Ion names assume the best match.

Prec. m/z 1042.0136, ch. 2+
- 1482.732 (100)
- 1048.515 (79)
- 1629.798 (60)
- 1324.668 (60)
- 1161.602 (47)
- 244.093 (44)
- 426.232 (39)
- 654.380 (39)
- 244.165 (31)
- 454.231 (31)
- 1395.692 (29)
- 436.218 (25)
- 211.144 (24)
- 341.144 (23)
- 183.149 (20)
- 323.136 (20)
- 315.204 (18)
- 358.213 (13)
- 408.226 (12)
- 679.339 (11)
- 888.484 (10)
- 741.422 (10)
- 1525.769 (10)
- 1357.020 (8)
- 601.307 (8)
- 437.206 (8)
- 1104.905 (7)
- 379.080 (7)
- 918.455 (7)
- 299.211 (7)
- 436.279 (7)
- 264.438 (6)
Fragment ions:
m/z 244.165: y2
m/z 315.204: y3
m/z 654.380: y6
m/z 741.422: y7
m/z 888.484: y8
m/z 1048.515: y9
m/z 1161.602: y10
m/z 1324.668: y11
m/z 1395.692: y12
m/z 1482.732: y13
m/z 1629.798: y14
m/z 244.093: b2
m/z 341.144: b3
m/z 454.231: b4
m/z 601.307: b5
m/z 323.136: b3-H2O
m/z 436.218: b4-H2O
m/z 437.206: b4-NH3
m/z 426.232: a4
m/z 183.149: PL-CO internal
m/z 211.144: PL internal
m/z 358.213: PLF internal
Assignment: ENPLFSAYIC(cam)FSPELAPK (99%)
Modified residues: carbamidomethylation on C10 | Elemental formula: C97H143N21O28S | Theoretical neutral mass: 2082.0132 Da | Intensity explained: 90% | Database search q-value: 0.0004 | Source protein: Alpha/beta hydrolase (SAMN05444388_10819, A0A1M5R5F9) | Location: 160-177 | Measured neutral mass: 2082.013 Da | Order not fixed by the main ion series: E1-N2, P13-L15, P17-K18

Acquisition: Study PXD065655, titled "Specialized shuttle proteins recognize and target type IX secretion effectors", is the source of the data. The analysed material came from Flavobacterium johnsoniae. Digestion protease: trypsin. Measured on Q Exactive Plus. Where isotope peaks gave a fragment's charge, it was converted to its singly charged m/z.